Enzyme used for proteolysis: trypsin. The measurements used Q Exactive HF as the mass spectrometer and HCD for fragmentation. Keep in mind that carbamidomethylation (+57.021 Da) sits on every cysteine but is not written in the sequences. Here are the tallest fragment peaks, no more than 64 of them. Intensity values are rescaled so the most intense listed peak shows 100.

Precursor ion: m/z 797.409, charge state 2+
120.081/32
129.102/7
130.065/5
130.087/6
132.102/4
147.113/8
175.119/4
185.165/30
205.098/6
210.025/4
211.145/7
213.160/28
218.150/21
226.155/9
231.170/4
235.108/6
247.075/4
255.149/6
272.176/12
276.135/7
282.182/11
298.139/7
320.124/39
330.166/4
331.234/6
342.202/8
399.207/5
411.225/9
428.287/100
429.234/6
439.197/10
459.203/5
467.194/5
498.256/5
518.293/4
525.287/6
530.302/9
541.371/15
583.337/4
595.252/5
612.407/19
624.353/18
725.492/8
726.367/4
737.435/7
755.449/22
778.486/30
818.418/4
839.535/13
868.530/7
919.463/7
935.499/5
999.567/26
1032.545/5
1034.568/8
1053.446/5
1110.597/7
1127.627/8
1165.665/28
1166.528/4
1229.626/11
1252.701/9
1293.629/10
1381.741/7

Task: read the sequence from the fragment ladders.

Precursor: m/z 797.409; charge: 2+; neutral mass: 1592.803 Da.

y ladder from the C-terminus, baseline water + proton = 19.018:
y1 147.113: +128.095 = K
y2 218.150: +71.037 = A
y3 331.234: +113.084 = L/I
y4 428.287: +97.053 = P
y5 541.371: +113.084 = L/I
y6 612.407: +71.036 = A
y7 725.492: +113.085 = L/I
y8 839.535: +114.043 = N
y9 999.567: +160.032 = C(+57.02)
y10 1127.627: +128.060 = Q
Last y -> MH+ (whole peptide): 466.18 = an unresolved gap

We read the b series from the N-terminus, starting from a proton (1.007):
b2 205.098: +204.091 = a gap, perhaps F + G
b3 320.124: +115.026 = D
b4 467.194: +147.070 = F
b5 595.252: +128.058 = Q
b ion 1053.446: +458.194 = an unresolved gap
b ion 1166.528: +113.082 = L/I

The steps fix {204.091}DFQCNLALPLAK, where a mass stands for residues that they leave open. L = Leu or Ile.

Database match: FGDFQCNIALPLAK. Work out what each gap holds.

204.091: FG, 204.090 by calculation
Whole peptide: calculated 1592.802 Da, measured 1592.803.

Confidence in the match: 0.99
Labelled peaks: [(147.113, "y1 +K"), (218.150, "y2 +A"), (331.234, "y3 +L"), (428.287, "y4 +P"), (541.371, "y5 +L"), (612.407, "y6 +A"), (725.492, "y7 +I"), (839.535, "y8 +N"), (999.567, "y9 +C"), (1127.627, "y10 +Q"), (205.098, "b2 +FG"), (320.124, "b3 +D"), (467.194, "b4 +F"), (595.252, "b5 +Q"), (1053.446, "b9"), (1166.528, "b10 +L"), (129.102, "y1-H2O"), (130.087, "y1-NH3"), (1110.597, "y10-NH3"), (439.197, "a4"), (211.145, "int. LP"), (276.135, "int. FQ"), (282.182, "int. ALP"), (459.203, "int. CNIA"), (120.081, "Imm-F")]
Probably mixed in: VLESPAELPKPMAVI, charge 2, m/z 797.45; its peaks: y1 132.102, b2 213.160, y2 231.170, b3 342.202, b4 429.234, y5 530.302, b7 726.367, y7 755.449, y8 868.530, y11 1165.665, y12 1252.701, y13 1381.741